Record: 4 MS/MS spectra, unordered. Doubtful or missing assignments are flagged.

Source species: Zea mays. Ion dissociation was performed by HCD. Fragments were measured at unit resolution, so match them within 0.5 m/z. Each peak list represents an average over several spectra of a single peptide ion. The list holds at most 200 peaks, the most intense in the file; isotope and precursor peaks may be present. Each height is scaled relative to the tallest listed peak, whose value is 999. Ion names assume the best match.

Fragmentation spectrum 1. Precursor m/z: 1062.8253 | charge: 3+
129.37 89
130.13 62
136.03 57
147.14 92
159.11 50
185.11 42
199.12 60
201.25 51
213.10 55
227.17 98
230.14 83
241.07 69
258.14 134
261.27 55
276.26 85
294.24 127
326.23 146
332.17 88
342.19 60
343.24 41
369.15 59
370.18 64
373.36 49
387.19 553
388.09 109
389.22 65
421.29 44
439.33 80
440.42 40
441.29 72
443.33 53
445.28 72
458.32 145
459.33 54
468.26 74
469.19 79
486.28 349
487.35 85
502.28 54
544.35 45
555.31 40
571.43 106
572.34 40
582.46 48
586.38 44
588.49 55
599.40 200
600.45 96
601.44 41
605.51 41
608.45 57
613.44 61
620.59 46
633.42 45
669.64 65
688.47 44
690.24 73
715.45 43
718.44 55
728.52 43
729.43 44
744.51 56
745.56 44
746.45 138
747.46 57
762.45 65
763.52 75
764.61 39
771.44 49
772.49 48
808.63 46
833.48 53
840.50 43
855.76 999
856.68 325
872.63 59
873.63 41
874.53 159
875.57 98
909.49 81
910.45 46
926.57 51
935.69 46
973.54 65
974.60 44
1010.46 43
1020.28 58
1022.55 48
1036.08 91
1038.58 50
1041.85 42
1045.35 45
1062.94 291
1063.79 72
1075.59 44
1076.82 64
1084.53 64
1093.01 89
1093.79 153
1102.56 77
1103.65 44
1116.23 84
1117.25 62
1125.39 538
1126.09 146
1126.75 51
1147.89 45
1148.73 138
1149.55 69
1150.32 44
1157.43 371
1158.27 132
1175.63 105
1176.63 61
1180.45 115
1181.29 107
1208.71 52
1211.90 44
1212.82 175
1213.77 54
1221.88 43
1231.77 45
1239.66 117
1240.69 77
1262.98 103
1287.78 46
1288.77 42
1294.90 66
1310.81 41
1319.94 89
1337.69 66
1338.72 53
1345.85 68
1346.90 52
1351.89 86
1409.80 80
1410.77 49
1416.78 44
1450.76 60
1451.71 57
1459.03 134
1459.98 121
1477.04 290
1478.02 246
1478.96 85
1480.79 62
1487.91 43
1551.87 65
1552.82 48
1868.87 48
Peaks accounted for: [(147.14, "y1"), (294.24, "y2"), (608.45, "y5"), (771.44, "y6"), (872.63, "y7"), (973.54, "y8"), (1102.56, "y9"), (1239.66, "y10"), (1409.80, "y12"), (1480.79, "y13"), (1551.87, "y14"), (1868.87, "y17"), (1157.43, "y21²⁺"), (258.14, "b2"), (387.19, "b3"), (486.28, "b4"), (599.40, "b5"), (746.45, "b6"), (874.53, "b7"), (1208.71, "b22²⁺"), (276.26, "y2-H2O"), (1084.53, "y9-H2O"), (468.26, "b4-H2O"), (230.14, "a2"), (458.32, "a4"), (571.43, "a5"), (388.09, "b3 iso1"), (487.35, "b4 iso1"), (600.45, "b5 iso1"), (747.46, "b6 iso1"), (873.63, "y7 iso1"), (875.57, "b7 iso1"), (1103.65, "y9 iso1"), (1240.69, "y10 iso1"), (1410.77, "y12 iso1"), (1552.82, "y14 iso1")]
First choice: C[+57.0215]PEVLFQPSM[+15.9949]IGMEAAGIHETTYNSIM[+15.9949]K
Confidence in the match: 55%
Other contenders: C[+57.0215]PEVLFQPSMIGM[+15.9949]EAAGIHETTYNSIM[+15.9949]K (45%)
These differ only in where the modification sits.

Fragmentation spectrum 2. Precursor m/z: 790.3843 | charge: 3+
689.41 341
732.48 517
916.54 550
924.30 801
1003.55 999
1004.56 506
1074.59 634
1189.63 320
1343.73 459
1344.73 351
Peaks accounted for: [(916.54, "y8"), (1003.55, "y9"), (1074.59, "y10"), (1189.63, "y11"), (1343.73, "y13"), (924.30, "y18²⁺"), (1004.56, "y9 iso1"), (1344.73, "y13 iso1")]
First choice: AAAAAS[+79.9663]PPVPLGPDASDLLDGDLR
Confidence in the match: 90%
Bond coverage: 6 of 23

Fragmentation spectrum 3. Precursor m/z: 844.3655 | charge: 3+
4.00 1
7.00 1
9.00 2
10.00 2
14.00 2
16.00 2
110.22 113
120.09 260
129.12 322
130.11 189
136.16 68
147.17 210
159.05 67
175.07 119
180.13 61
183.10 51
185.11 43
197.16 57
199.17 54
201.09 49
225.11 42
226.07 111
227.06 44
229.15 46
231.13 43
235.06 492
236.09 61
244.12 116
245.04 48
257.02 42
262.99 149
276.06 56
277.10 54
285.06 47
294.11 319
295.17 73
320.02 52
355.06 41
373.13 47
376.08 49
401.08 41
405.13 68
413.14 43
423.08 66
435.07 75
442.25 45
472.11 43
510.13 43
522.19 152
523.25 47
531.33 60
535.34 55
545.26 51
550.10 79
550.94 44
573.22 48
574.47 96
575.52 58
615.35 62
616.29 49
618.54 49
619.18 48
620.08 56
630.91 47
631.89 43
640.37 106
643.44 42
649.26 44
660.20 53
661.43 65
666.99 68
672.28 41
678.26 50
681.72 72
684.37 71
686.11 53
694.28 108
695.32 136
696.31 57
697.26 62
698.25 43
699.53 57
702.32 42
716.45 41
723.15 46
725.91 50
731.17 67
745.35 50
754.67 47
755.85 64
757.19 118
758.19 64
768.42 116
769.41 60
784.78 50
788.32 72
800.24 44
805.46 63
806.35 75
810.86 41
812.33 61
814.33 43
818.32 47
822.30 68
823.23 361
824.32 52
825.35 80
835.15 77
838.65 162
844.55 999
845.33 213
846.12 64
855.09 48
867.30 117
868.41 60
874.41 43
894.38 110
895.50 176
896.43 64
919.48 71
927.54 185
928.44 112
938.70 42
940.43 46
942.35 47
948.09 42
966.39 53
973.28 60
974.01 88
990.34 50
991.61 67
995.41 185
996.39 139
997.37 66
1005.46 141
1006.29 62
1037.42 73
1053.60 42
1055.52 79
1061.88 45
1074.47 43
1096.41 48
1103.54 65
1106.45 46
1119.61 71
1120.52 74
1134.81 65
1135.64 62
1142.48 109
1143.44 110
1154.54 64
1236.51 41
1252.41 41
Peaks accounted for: [(147.17, "y1"), (294.11, "y2"), (423.08, "y3"), (522.19, "y4"), (694.28, "y6"), (823.23, "y7"), (894.38, "y8"), (995.41, "y9"), (1142.48, "y10"), (640.37, "y11²⁺"), (805.46, "y14²⁺"), (927.54, "y16²⁺"), (991.61, "y17²⁺"), (1106.45, "y19²⁺"), (262.99, "b2"), (320.02, "b3"), (435.07, "b4"), (550.10, "b5"), (678.26, "b6"), (1252.41, "b11"), (695.32, "b12²⁺"), (919.48, "b16²⁺"), (948.09, "b17²⁺"), (1005.46, "b18²⁺"), (1119.61, "b20²⁺"), (129.12, "y1-H2O"), (405.13, "y3-H2O"), (660.20, "b6-H2O"), (235.06, "a2"), (757.19, "y20³⁺ or b7-H2O"), (838.65, "prec-H2O³⁺"), (120.09, "imm(F)"), (159.05, "imm(W)"), (523.25, "y4 iso1"), (824.32, "y7 iso1"), (996.39, "y9 iso1")]
First choice: DFGDDKPM[+15.9949]GWSHFTAEGDVEFK
Confidence in the match: 70%
Other contenders: DFGDDKPMGW[+15.9949]SHFTAEGDVEFK (30%)
These differ only in where the modification sits.

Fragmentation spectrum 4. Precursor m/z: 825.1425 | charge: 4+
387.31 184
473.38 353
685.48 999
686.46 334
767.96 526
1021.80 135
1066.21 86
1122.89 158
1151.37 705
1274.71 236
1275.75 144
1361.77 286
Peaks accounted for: [(473.38, "y5"), (685.48, "y7"), (1274.71, "y13"), (1361.77, "y14"), (1021.80, "y20²⁺"), (1122.89, "y22²⁺"), (1151.37, "y23²⁺"), (767.96, "y23³⁺"), (686.46, "y7 iso1"), (1275.75, "y13 iso1")]
First choice: DAYC[+57.0215]LLNFGDSITTDHISPAGNIHPDSPAAK
Confidence in the match: 60%